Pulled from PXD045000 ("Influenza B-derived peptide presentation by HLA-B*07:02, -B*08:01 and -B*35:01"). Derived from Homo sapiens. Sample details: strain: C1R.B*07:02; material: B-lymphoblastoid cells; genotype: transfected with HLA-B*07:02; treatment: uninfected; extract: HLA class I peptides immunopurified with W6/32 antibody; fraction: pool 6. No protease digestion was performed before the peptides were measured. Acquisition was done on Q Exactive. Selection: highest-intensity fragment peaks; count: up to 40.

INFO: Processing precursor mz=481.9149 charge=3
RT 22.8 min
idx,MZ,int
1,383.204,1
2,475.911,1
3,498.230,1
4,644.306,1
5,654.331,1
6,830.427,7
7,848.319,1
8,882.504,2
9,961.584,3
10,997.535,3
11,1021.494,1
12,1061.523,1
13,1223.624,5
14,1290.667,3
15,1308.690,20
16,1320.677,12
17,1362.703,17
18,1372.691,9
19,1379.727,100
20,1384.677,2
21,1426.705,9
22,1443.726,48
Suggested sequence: RPEDRM(+15.99)FHIRA, 90%
Modifications: oxidation on M6; Matched intensity: 27%; Bonds covered: 3 of 10; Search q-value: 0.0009; From protein: HLA class II histocompatibility antigen, DP alpha 1 chain (HLA-DPA1, P20036); Species: Homo sapiens; Neutral mass: 1442.723 Da; Order not fixed by the main ion series: R1-E3, M6-A11
Interpreted peaks: 1443.73 = parent | 1223.62 = y10-CH4SO | 997.54 = y8-CH4SO | 882.50 = y7-CH4SO | 498.23 = b4 | 383.20 = b3 | 475.91 = parent-H2O³⁺ | 654.33 = b5 | 1061.52 = y8 | 1021.49 = b8-CH4SO